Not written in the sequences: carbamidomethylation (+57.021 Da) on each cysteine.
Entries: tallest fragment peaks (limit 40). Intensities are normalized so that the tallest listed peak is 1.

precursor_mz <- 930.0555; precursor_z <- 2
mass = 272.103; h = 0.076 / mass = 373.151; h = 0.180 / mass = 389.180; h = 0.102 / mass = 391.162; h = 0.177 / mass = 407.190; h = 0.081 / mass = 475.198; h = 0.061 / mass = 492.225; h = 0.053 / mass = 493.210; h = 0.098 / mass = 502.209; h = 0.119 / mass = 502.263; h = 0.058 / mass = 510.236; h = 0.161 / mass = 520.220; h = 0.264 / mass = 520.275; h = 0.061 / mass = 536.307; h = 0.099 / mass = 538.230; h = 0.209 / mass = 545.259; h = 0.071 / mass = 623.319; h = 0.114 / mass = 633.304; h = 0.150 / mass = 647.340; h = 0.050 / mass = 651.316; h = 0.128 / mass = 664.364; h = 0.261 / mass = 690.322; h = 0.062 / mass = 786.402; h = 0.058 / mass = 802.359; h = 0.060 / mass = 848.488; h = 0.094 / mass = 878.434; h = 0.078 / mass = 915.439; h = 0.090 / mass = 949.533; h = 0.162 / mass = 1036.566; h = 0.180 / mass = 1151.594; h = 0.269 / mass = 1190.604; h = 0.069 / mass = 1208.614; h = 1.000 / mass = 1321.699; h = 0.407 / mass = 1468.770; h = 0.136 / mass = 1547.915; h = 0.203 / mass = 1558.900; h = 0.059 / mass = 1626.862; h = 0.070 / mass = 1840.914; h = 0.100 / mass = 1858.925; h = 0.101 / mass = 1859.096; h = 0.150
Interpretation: TPIPGVGAAQLLDLPLGVK (toss-up)
Measured neutral mass: 1858.096 Da
Assignments: y16 (1547.915); p (1859.096)

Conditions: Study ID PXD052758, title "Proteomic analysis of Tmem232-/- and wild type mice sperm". The sample comes from Mus musculus. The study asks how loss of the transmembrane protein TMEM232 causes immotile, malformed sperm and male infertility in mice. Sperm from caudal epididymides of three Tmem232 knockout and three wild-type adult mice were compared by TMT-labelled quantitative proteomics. Sample details: material: sperm from caudal epididymis; time: 8 weeks old; multiplexed genotypes: Tmem232 knockout and wild type. Proteolysis: trypsin. The instrument was timsTOF Pro. Processing: isotope clusters collapsed and converted to charge 1; other peaks left as measured.